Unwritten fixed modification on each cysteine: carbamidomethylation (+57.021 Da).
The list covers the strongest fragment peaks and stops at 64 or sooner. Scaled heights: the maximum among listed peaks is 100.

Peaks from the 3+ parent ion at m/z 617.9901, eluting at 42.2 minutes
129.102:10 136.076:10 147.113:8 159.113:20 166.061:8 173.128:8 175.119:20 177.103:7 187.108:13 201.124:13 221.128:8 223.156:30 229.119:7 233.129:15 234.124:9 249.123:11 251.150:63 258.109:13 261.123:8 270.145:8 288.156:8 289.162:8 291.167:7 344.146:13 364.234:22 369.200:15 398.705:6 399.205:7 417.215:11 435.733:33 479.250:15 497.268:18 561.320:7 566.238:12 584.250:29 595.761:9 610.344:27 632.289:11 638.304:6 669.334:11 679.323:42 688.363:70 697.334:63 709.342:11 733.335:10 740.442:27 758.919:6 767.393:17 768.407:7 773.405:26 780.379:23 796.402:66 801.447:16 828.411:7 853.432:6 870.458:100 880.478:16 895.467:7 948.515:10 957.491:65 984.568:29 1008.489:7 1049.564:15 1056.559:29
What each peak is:
Y immonium: 136.076
internal SI-CO: 173.128
y1: 175.119
internal SI: 201.124
a2: 223.156
internal PY-CO: 233.129
b2: 251.150
internal PY: 261.123
y3: 369.200
b7²⁺: 398.705
y7²⁺: 435.733
y8²⁺: 479.250
b5-H2O: 566.238
b5: 584.250
y5: 610.344
a6: 669.334
b6-H2O: 679.323
b6: 697.334
a7: 768.407
y6: 773.405
b7: 796.402
y7-NH3: 853.432
y7: 870.458
b8: 895.467
y8: 957.491
y9: 1056.559
Assignment: HIMDSIVVSPYLQGHR, probability 99%
Modified residues: none
Elemental formula: C82H130N24O23S
Monoisotopic mass: 1850.9461 Da
Mass error: +1.3 ppm
Backbone bonds with an ion: 10 of 15
Organism: Photorhabdus laumondii
Neutral mass: 1850.948 Da
Residues whose order the peaks leave open: H1-I2, M3-S5, L12-Q13, G14-H15
Probably mixed in: SVTFLPTSEVR (2+), giving b2 187.108, b3 288.156, y6 688.363, y7 801.447, y8 948.515, y9 1049.564

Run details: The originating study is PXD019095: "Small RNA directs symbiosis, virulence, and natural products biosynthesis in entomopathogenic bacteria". Species: Photorhabdus laumondii. Enzyme used for proteolysis: trypsin. Recorded on Q Exactive.